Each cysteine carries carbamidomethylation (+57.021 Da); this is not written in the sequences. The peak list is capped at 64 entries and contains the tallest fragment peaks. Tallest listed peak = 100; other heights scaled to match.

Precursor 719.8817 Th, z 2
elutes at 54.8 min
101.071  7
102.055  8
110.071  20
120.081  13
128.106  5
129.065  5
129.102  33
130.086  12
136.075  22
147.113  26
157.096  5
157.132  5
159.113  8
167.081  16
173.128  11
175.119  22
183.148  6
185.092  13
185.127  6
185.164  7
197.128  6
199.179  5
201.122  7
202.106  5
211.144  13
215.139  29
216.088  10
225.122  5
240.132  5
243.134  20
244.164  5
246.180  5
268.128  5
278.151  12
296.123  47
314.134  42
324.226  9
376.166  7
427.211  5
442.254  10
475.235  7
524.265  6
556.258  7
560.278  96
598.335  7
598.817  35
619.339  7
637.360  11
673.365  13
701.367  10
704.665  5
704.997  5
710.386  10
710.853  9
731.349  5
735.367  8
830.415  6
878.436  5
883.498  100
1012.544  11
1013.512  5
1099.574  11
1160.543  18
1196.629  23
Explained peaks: 175.119 [y1 +R], 560.278 [y6], 673.365 [y7 +L], 883.498 [y9 +PL], 442.254 [y9++], 1012.544 [y10 +E], 1099.574 [y11 +S], 1196.629 [y12 +P], 598.817 [y12++], 243.134 [b2 +LE], 556.258 [b5 +PSE], 225.122 [b2-H2O], 215.139 [a2], 157.096 [int PS-CO], 167.081 [int PS-H2O], 183.148 [int PL-CO], 185.092 [int PS], 211.144 [int PL], 296.123 [int EPS-H2O], 314.134 [int EPS], 324.226 [int PLL], 102.055 [imm E]
Candidate sequences:
* LEPSEPLLPGGSSR [very strong]
Modified residues: none
Formula: C62H103N17O22
Calculated monoisotopic mass: 1437.7464 Da
Backbone bonds with an ion: 7 of 13
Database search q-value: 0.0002
Taxon: Mus musculus
Neutral mass: 1437.749 Da
Stretches of unproven order: L1-E2, P6-L7, P9-S13

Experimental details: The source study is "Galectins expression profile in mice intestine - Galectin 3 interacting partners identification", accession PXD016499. organism=Mus musculus. Recorded for this sample: strain: C57BL/6; material: jejunum enterocytes. The digestion used trypsin. Note that fragmentation was by HCD.